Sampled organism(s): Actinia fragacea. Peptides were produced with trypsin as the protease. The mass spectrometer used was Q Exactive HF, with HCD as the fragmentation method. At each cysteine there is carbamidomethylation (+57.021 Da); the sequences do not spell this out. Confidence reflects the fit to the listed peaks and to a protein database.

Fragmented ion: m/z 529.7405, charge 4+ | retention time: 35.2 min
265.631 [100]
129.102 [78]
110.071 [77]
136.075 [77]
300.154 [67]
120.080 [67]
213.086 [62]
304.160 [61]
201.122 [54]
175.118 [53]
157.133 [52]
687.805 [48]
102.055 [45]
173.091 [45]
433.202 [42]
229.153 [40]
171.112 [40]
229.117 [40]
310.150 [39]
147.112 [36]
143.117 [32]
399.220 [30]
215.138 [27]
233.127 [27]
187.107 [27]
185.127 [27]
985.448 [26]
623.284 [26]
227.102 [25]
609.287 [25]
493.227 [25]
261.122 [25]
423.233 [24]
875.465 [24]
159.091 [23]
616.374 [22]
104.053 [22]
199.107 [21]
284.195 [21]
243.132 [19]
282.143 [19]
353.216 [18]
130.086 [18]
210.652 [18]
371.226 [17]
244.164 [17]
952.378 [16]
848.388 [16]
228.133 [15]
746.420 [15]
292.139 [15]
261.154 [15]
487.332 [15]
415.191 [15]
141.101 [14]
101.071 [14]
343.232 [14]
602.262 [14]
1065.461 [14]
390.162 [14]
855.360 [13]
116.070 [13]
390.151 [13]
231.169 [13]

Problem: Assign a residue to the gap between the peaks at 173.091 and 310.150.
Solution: The spacing of 137.059 matches histidine (H), whose residue mass is 137.059.

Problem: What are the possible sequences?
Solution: ATHLYFDHPYEPDPEER
Chance of being right: 99%

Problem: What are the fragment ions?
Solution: 102.055 = E immonium, 110.071 = H immonium, 120.080 = F immonium, 136.075 = Y immonium, 173.091 = b2, 175.118 = y1, 265.631 = y4(2+), 292.139 = b3-18, 304.160 = y2, 310.150 = b3, 390.162 = int PYE, 415.191 = y3-18, 423.233 = b4, 433.202 = y3, 493.227 = b8(2+), 623.284 = b10(2+), 687.805 = b11(2+), 848.388 = b7, 985.448 = b8

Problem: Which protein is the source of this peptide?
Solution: beta-N-acetylhexosaminidase (LOC116300351, A0A6P8IF06, Actinia tenebrosa), residues 645 to 661 (shared; other genes: 2).